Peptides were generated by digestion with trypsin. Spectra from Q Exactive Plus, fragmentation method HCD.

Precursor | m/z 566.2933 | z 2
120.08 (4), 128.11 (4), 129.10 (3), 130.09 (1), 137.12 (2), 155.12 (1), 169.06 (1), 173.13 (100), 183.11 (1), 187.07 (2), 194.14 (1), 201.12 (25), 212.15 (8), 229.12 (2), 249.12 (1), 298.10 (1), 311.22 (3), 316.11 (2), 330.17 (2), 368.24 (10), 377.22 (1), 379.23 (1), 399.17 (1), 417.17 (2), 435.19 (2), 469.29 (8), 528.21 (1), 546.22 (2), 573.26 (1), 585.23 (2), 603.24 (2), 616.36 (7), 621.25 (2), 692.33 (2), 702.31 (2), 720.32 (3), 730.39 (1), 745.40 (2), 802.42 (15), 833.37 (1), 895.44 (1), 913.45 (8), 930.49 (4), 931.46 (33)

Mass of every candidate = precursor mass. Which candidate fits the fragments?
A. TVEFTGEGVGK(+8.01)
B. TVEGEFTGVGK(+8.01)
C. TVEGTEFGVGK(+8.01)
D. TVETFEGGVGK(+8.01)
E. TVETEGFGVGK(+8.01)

B fits best.

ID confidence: 99%
Fragment matches: F immonium at 120.08, y1-H2O at 137.12, internal-EG-H2O at 169.06, a2 at 173.13, b2-H2O at 183.11, internal-EG at 187.07, y2-H2O at 194.14, b2 at 201.12, y2 at 212.15, internal-VE at 229.12, internal-FT at 249.12, internal-EGE-H2O at 298.10, y3 at 311.22, internal-EGE at 316.11, b3 at 330.17, y4 at 368.24, internal-GEFT at 435.19, y5 at 469.29, y6 at 616.36, y7 at 745.40, y8 at 802.42, y9-H2O at 913.45, y9 at 931.46